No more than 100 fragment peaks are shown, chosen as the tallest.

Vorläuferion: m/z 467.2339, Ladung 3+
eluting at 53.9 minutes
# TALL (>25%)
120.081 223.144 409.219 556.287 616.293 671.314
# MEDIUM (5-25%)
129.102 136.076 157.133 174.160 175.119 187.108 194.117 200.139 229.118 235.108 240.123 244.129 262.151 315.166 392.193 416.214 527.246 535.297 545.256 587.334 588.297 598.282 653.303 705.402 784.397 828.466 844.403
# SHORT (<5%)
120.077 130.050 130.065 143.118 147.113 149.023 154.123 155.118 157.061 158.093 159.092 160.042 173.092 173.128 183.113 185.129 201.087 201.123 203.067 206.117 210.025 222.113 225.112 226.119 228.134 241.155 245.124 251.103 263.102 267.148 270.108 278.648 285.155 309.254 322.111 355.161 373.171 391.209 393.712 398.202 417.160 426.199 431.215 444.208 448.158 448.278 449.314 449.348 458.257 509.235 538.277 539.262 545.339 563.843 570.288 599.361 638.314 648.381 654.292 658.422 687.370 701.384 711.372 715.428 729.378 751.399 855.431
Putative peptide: KDTAEAIDFFSR
Posterior probability: 0.99
Elemental formula: C62H94N16O21
Error: +1.4 ppm
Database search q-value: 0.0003
Observed mass: 1398.680 Da
Stretches of unproven order: K1-D2
Annotation:
immonium F: 120.081
int. AI-CO: 157.133
y1-NH3: 158.093
b3^2: 173.092
y1: 175.119
int. AI: 185.129
int. AE: 201.087
int. ID-CO: 201.123
b2-H2O: 226.119
int. ID: 229.118
int. FS: 235.108
b2: 244.129
y2-NH3: 245.124
y2: 262.151
int. DF: 263.102
y4^2: 278.648
int. TAEA: 373.171
y3-H2O: 391.209
y3-NH3: 392.193
b4-H2O: 398.202
y3: 409.219
b4: 416.214
int. DTAE: 417.160
b5-H2O: 527.246
y4-H2O: 538.277
y4-NH3: 539.262
b5: 545.256
y4: 556.287
a6: 588.297
b6-H2O: 598.282
b6: 616.293
y5-H2O: 653.303
y5-NH3: 654.292
y5: 671.314
a7: 701.384
b7-H2O: 711.372
b7: 729.378
y6: 784.397
b8: 844.403
y7: 855.431

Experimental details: Source species: Candida albicans. Sample details: strain: SC5314; material: biofilm-derived extracellular vesicles; medium: RPMI 1640 with HEPES; time: 48 h biofilm growth. Digested with trypsin. The data come from Q Exactive HF.